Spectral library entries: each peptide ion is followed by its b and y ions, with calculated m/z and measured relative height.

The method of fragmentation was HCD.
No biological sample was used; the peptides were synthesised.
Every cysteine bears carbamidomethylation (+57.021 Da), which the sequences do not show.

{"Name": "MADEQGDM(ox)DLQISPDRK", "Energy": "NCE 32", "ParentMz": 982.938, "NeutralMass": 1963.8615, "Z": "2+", "mz": [203.085,303.214,318.112,447.154,515.294,575.213,602.326,715.410,747.261,759.865,824.386,843.468,881.899,917.418,956.552,1009.324,1071.579,1122.408,1218.615,1250.466,1390.663], "int": [41,360,221,173,618,117,999,278,121,114,243,256,195,130,333,46,107,40,157,39,244], "ion": ["b2","y2","b3","b4","y4","b5","y5","y6","b7","y13^2","y14^2","y7","y15^2","y16^2","y8","b9","y9","b10","y10","b11","y12"]}

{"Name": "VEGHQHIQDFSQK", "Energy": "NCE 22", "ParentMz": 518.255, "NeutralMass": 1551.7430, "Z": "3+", "mz": [147.113,229.118,286.140,344.662,362.203,401.204,423.199,433.224,465.233,501.754,509.272,522.747,565.783,596.281,624.299,634.313,639.797,662.823,688.316,703.826,727.345,752.357,801.400,1002.500,1130.559], "int": [44,199,18,45,8,82,40,101,54,18,78,74,67,30,62,62,25,999,99,50,363,123,11,9,6], "ion": ["y1","b2","b3","b6^2","y3","b7^2","b4","y7^2","b8^2","y8^2","y4","b9^2","y9^2","b10^2","y5","y10^2","b11^2","y11^2","b6","b12^2","y12^2","y6","b7","y8","y9"]}

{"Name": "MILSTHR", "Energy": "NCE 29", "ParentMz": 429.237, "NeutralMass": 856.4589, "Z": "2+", "mz": [175.119,245.132,250.632,307.174,312.178,358.216,363.716,413.226,500.258,613.342,726.426], "int": [123,205,12,65,21,10,18,65,391,999,128], "ion": ["y1","b2","y4^2","y5^2","y2","b3","y6^2","y3","y4","y5","y6"]}

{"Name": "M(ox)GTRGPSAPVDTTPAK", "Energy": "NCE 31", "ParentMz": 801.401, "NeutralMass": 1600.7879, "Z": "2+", "mz": [147.113,218.150,315.203,387.682,416.250,436.208,462.213,485.742,517.298,519.234,543.256,593.780,632.325,703.319,774.356,828.446,899.483,970.477,1083.568,1085.504,1140.589,1186.552,1287.600,1455.690], "int": [207,120,999,24,119,54,32,51,197,17,63,51,43,40,276,94,16,85,16,268,37,58,300,33], "ion": ["y1","y2","y3","b8^2","y4","b9^2","b4","b10^2","y5","b5","b11^2","b12^2","y6","b7","b8","y8","y9","b10","y11","b11","y12","b12","b13","b15"]}

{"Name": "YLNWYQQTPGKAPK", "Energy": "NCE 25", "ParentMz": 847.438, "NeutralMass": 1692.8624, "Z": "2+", "mz": [147.113,244.166,277.155,315.203,391.198,500.319,559.304,577.277,597.372,652.343,698.420,709.365,740.340,765.907,774.386,826.478,868.399,954.537,996.457,1097.505,1117.600,1303.679,1379.674,1417.722,1450.711], "int": [68,640,164,398,447,23,23,191,560,269,325,999,101,195,60,275,73,476,81,171,667,213,63,187,454], "ion": ["y1","y2","b2","y3","b3","y5","y10^2","b4","y6","y11^2","y7","y12^2","b5","y13^2","b13^2","y8","b6","y9","b7","b8","y10","y11","b11","y12","b12"]}